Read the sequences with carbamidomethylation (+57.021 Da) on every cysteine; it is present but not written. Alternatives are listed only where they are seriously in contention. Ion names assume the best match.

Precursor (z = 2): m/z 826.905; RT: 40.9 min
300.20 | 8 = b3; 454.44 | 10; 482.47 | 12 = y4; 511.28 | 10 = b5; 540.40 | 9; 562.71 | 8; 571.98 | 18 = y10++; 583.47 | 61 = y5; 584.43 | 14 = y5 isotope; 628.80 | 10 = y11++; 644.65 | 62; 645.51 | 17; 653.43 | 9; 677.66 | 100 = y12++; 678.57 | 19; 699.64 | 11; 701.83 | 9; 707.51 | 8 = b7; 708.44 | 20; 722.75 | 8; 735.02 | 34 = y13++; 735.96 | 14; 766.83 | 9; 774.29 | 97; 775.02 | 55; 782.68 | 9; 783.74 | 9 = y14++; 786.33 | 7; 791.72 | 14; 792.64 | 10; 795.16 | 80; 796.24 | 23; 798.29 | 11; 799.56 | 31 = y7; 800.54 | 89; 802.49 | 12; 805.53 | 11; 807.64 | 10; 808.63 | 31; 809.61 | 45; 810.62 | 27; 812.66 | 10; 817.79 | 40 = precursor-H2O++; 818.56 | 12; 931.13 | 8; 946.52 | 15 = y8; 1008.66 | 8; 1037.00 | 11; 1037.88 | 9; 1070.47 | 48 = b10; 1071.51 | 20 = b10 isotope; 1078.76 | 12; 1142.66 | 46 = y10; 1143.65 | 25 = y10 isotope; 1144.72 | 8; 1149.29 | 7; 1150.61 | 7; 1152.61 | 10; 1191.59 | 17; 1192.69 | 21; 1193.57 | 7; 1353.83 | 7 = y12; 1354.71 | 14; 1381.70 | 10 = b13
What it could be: {"SPDPNPVM[+15.9949]TDTPIPR": "99%"}
Modified residues: oxidation on M8
Molecular formula: C70H113N19O25S
Calculated monoisotopic mass: 1651.7876 Da
Cleavages seen: 10 of 14
Taxon: Mus musculus
Measured neutral mass: 1651.795 Da

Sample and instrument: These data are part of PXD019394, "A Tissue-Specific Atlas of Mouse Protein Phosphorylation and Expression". organism=Mus musculus. Protease: trypsin. Fragmentation: CID; instrument: LTQ Orbitrap. Expect fragment mass errors of up to 0.5 m/z.